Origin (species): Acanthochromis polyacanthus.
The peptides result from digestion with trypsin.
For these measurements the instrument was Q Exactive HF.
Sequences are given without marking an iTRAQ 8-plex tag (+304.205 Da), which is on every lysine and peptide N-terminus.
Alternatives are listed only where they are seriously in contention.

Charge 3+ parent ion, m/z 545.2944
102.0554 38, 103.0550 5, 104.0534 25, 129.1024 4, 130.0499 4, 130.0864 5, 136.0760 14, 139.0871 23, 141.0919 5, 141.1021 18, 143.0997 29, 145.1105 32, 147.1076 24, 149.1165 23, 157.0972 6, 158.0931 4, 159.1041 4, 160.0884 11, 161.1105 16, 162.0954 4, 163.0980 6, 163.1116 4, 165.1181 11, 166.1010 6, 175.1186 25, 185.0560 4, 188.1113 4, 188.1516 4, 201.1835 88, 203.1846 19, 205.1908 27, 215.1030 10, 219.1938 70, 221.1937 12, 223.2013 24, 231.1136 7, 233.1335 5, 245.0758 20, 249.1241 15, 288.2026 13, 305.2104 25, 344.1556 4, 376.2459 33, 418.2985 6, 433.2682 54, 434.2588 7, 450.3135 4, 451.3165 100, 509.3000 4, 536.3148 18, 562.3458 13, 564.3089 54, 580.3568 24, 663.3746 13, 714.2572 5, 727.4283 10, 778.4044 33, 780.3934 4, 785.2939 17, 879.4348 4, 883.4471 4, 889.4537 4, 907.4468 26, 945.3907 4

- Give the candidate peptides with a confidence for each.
  AGMVDEFEK - confident, 99%

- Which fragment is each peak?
  102.0554 = imm. E | 104.0534 = imm. M | 305.2104 = cleaved tag | 376.2459 = b1 | 433.2682 = b2 | 451.3165 = y1 | 536.3148 = a3 | 562.3458 = y2-H2O | 564.3089 = b3 | 580.3568 = y2 | 663.3746 = b4 | 727.4283 = y3 | 778.4044 = b5 | 907.4468 = b6

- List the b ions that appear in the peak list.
  b1, b2, b3, b4, b5 and b6.

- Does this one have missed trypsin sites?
  No missed sites.